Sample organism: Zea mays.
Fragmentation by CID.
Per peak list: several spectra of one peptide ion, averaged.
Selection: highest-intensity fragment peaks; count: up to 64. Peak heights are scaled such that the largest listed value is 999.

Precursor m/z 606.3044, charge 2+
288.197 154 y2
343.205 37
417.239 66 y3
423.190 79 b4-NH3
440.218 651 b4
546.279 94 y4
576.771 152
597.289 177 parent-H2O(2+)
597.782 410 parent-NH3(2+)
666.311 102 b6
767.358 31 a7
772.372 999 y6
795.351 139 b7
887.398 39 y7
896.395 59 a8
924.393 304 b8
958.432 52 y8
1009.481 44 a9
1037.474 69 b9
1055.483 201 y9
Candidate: RPADPEEELR
Probability: 99%
Mods: none | Monoisotopic mass: 1210.5942 Da | Backbone bonds with an ion: 8 of 9 | Order not fixed by the main ion series: P5-E6